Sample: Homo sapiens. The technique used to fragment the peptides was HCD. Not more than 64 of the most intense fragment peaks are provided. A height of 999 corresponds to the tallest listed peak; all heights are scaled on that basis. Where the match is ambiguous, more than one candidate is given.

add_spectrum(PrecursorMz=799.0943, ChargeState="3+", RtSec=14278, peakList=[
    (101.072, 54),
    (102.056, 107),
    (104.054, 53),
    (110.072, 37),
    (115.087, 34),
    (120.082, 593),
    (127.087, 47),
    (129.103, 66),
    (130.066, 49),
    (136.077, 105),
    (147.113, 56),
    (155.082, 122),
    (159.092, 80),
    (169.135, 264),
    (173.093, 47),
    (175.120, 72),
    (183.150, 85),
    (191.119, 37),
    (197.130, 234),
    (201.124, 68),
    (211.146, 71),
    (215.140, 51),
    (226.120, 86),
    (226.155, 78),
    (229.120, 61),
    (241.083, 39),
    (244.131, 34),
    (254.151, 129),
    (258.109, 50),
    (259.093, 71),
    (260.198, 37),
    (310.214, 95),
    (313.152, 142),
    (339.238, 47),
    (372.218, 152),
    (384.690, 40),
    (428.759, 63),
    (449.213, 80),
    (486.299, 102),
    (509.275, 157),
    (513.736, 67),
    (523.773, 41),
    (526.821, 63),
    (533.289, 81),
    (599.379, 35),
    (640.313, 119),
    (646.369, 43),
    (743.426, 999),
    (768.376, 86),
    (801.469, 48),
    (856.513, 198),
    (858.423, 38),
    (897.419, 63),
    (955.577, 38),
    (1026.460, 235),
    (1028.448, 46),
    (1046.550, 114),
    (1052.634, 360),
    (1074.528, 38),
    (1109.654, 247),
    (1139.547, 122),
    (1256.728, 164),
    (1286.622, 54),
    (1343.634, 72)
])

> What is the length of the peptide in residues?
It contains 21 residues.

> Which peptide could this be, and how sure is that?
1. PQSPVMQEEIFGPVLPIVC(+57.02)VR | 99%

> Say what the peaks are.
mz,ion
175.120,y_1
533.289,y_4
646.369,y_5
743.426,y_6
372.218,y_6++
856.513,y_7
428.759,y_7++
955.577,y_8
1052.634,y_9
526.821,y_9++
1109.654,y_10
1256.728,y_11
226.120,b_2
313.152,b_3
509.275,b_5
640.313,b_6
768.376,b_7
897.419,b_8
1026.460,b_9
1139.547,b_10
1286.622,b_11
1343.634,b_12
127.087,internal-GP-CO
155.082,internal-GP
169.135,internal-PV-CO
183.150,internal-LP-CO
197.130,internal-PV
211.146,internal-LP
241.083,internal-EE-H2O
254.151,internal-GPV
258.109,internal-QE
259.093,internal-EE
310.214,internal-PVL
101.072,immonium Q
102.056,immonium E
104.054,immonium M
120.082,immonium F

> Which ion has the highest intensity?
The ion y_6 gives the peak at m/z 743.426; it corresponds to the last 6 residues (PIVCVR), charge 1+.

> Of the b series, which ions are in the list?
b2, b3, b5, b6, b7, b8, b9, b10, b11 and b12.